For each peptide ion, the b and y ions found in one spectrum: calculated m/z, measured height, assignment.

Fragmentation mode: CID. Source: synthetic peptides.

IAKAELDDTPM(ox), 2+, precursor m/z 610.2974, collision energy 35
263.106 75 y2
313.223 4 b3
364.154 14 y3
384.261 4 b4
479.181 14 y4
513.303 25 b5
518.237 4 y9 2+
527.774 6 b10 2+
553.755 6 y10 2+
594.208 16 y5
626.387 39 b6
707.292 20 y6
741.414 20 b7
836.334 4 y7
856.441 24 b8
907.371 12 y8
957.489 100 b9
1035.466 8 y9

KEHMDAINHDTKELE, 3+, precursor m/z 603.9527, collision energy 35
258.145 7 b2
259.645 3 y4 2+
261.145 11 y2
356.658 3 b6 2+
390.187 4 y3
395.204 6 b3
413.200 6 b7 2+
436.211 21 y7 2+
470.221 7 b8 2+
493.233 26 y8 2+
518.282 38 y4
526.244 6 b4
538.751 22 b9 2+
549.775 31 y9 2+
585.293 64 y10 2+
596.264 7 b10 2+
619.330 25 y5
641.271 32 b5
642.807 17 y11 2+
646.788 21 b11 2+
708.327 28 y12 2+
710.836 26 b12 2+
712.308 17 b6
734.357 29 y6
775.357 22 b13 2+
776.857 100 y13 2+
825.392 21 b7
831.899 82 b14 2+
841.378 84 y14 2+
871.416 18 y7
939.435 14 b8
985.458 9 y8
1169.580 2 y10
1191.521 2 b10
1284.607 2 y11
1292.569 1 b11

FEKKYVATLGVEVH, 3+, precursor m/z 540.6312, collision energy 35
156.077 13 y1
203.110 7 b3 2+
242.132 9 y4 2+
255.145 41 y2
270.642 4 y5 2+
277.118 37 b2
327.184 44 y6 2+
377.708 19 y7 2+
384.188 37 y3
398.224 46 b6 2+
405.213 6 b3
413.227 9 y8 2+
433.742 31 b7 2+
462.761 39 y9 2+
483.256 83 y4
484.266 100 b8 2+
533.308 6 b4
540.278 2 y5
544.293 2 y10 2+
569.319 24 b10 2+
608.340 15 y11 2+
618.853 20 b11 2+
653.362 74 y6
672.388 57 y12 2+
683.374 69 b12 2+
696.372 39 b5
732.909 43 b13 2+
736.909 30 y13 2+
754.409 50 y7
795.440 24 b6
825.446 15 y8
866.477 28 b7
924.515 4 y9
967.525 11 b8
1080.609 2 b9

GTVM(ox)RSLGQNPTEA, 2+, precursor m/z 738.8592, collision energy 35
320.145 2 y3
417.198 42 y4
530.764 1 b10 2+
531.241 33 y5
561.281 5 b5
579.290 6 b11 2+
610.290 5 y11 2+
629.814 30 b12 2+
648.313 8 b6
659.299 9 y6
694.335 100 b13 2+
710.348 3 y13 2+
716.321 22 y7
761.397 43 b7
818.419 11 b8
829.405 8 y8
916.437 4 y9
946.477 62 b9
1060.520 91 b10
1072.538 3 y10
1219.574 2 y11
1258.621 4 b12

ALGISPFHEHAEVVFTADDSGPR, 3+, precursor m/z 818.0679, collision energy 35
242.150 1 b3
329.193 4 y3
355.234 2 b4
416.225 19 y4
442.266 2 b5
531.252 11 y5
532.754 3 y10 2+
545.277 4 b10 2+
580.796 5 b11 2+
645.317 31 b12 2+
646.279 24 y6
682.328 2 y13 2+
686.387 3 b7
694.852 68 b13 2+
717.316 32 y7
744.386 100 b14 2+
750.857 7 y14 2+
868.444 28 b16 2+
883.908 3 y16 2+
903.962 10 b17 2+
952.489 2 b9
957.442 2 y17 2+
961.476 8 b18 2+
965.432 59 y9
1005.969 28 y18 2+
1018.989 14 b19 2+
1049.485 53 y19 2+
1062.505 8 b20 2+
1064.501 26 y10
1089.548 3 b10
1091.016 4 b21 2+
1106.027 2 y20 2+
1134.538 23 y21 2+
1163.569 10 y11
1289.627 1 b12
1292.612 3 y12
1363.649 2 y13
1388.696 2 b13
1487.764 2 b14

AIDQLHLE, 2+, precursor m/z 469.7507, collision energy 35
185.128 21 b2
261.145 3 y2
300.155 6 b3
377.690 5 y6 2+
396.224 1 b7 2+
398.203 10 y3
428.214 5 b4
434.232 5 y7 2+
511.287 11 y4
541.298 5 b5
639.346 8 y5
678.357 4 b6
754.373 100 y6
791.441 3 b7

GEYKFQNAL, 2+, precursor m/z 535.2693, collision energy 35
187.071 8 b2
203.139 5 y2
317.182 11 y3
350.135 5 b3
377.182 1 b6 2+
434.203 10 b7 2+
442.237 10 y7 2+
445.241 3 y4
469.722 100 b8 2+
478.230 10 b4
506.759 9 y8 2+
592.309 9 y5
625.298 4 b5
720.404 9 y6
753.357 26 b6
867.400 16 b7
883.467 19 y7
938.437 18 b8

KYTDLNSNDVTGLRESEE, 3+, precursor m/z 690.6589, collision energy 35
277.103 3 y2
364.135 2 y3
410.196 4 y7 2+
411.703 2 b7 2+
460.720 8 y8 2+
493.178 5 y4
508.240 2 b4
510.254 2 y9 2+
526.238 8 b9 2+
567.767 5 y10 2+
575.772 9 b10 2+
621.324 4 b5
624.789 4 y11 2+
626.296 19 b11 2+
649.279 13 y5
654.807 9 b12 2+
668.305 3 y12 2+
711.349 8 b13 2+
725.326 3 y13 2+
735.367 4 b6
762.363 5 y6
781.868 2 y14 2+
789.400 25 b14 2+
819.384 18 y7
822.399 1 b7
839.382 1 y15 2+
853.921 16 b15 2+
889.906 3 y16 2+
897.437 52 b16 2+
920.432 28 y8
936.442 2 b8
961.958 100 b17 2+
971.437 6 y17 2+
1019.500 2 y9
1051.469 6 b9
1150.537 5 b10
1251.585 2 b11

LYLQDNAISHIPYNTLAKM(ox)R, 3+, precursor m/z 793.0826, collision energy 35
277.155 13 b2
368.213 2 y6 2+
390.239 6 b3
425.234 2 y7 2+
450.249 2 y3
518.297 2 b4
521.286 6 y4
555.292 28 y9 2+
578.293 4 b10 2+
611.834 8 y10 2+
633.324 4 b5
634.370 7 y5
680.364 22 y11 2+
683.362 3 b12 2+
723.880 15 y12 2+
735.418 7 y6
747.367 5 b6
764.893 12 b13 2+
780.422 17 y13 2+
815.940 12 y14 2+
818.404 4 b7
821.915 1 b14 2+
849.461 6 y7
872.962 45 y15 2+
928.981 2 b16 2+
930.475 61 y16 2+
931.488 19 b8
964.499 3 b17 2+
994.505 58 y17 2+
1012.524 3 y8
1018.520 9 b9
1028.547 2 b18 2+
1051.047 100 y18 2+
1109.577 28 y9
1132.578 7 y19 2+
1155.579 3 b10
1222.661 2 y10
1268.663 10 b11